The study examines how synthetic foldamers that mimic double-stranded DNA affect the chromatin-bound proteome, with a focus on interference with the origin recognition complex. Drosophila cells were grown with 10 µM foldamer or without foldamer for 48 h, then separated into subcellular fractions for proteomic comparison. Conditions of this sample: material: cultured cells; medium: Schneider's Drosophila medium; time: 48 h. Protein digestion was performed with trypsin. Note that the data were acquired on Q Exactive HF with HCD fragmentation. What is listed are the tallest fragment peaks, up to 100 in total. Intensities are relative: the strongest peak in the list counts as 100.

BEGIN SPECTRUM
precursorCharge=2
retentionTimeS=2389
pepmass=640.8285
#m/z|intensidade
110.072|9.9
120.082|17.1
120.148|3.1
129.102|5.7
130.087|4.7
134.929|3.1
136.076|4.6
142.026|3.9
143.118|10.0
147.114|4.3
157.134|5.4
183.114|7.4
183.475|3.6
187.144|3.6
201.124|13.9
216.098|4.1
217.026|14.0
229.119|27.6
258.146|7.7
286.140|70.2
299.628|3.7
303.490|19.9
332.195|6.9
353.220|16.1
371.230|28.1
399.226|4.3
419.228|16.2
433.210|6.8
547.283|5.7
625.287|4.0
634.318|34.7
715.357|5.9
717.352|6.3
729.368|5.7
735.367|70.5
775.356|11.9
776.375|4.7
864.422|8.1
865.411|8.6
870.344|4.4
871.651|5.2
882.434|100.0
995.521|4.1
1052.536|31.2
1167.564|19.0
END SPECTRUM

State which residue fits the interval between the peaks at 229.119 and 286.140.
The spacing of 57.021 matches glycine (G), whose residue mass is 57.021.

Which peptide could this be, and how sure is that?
LDGLFTSQSGQK (high, 99%)

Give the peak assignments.
147.114 [y1]; 332.195 [y3]; 419.228 [y4]; 547.283 [y5]; 634.318 [y6]; 735.367 [y7]; 882.434 [y8]; 995.521 [y9]; 1052.536 [y10]; 1167.564 [y11]; 229.119 [b2]; 286.140 [b3]; 399.226 [b4]; 129.102 [y1-H2O]; 130.087 [y1-NH3]; 717.352 [y7-H2O]; 864.422 [y8-H2O]; 865.411 [y8-NH3]; 433.210 [y8-NH3++]; 201.124 [a2]; 258.146 [a3]; 371.230 [a4]; 216.098 [SQ internal]; 120.082 [F immonium]

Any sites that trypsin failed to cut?
No site was missed.

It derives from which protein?
Serpin 42Dc, isoform A (Spn42Dc, A1Z6R4), residues 305 to 316.

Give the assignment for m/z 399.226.
For m/z 399.226, the assignment is b4: the first 4 residues (LDGL), charge 1+.

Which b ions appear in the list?
b2, b3 and b4.